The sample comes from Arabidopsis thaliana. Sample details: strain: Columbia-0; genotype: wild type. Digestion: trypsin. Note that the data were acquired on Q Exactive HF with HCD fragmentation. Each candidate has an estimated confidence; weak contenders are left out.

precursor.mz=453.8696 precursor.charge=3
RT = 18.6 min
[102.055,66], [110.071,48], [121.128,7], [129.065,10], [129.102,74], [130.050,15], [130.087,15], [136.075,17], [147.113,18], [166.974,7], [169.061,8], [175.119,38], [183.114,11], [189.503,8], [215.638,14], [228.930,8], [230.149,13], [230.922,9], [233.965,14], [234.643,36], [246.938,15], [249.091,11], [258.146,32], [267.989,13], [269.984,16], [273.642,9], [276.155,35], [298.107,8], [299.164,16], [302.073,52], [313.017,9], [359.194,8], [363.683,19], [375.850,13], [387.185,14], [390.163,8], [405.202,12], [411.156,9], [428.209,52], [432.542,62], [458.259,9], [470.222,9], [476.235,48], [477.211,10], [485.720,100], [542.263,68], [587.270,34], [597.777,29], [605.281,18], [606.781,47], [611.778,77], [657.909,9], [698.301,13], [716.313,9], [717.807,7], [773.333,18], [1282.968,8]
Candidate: M[+15.9949]EIDEEEHRR
Confidence in the match: secure, 99%
Runners-up: n/a
Modifications: oxidation on M1; Elemental formula: C53H86N18O22S; Calculated monoisotopic mass: 1358.5885 Da; Precursor error: -1.1 ppm; Matched intensity: 40%; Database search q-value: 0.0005; Precursor neutral mass: 1358.587 Da; Order taken from the database: H8-R9
Assignments: y7^2+ (485.720), y8^2+ (542.263), imm(E) (102.055), y6^2+ (428.209), imm(H) (110.071), y9^2+ (606.781), y1 (175.119), y3^2+ (234.643), y9-H2O^2+ (597.777), y5^2+ (363.683), y4^2+ (299.164), a2 (249.091), y7-NH3^2+ (477.211)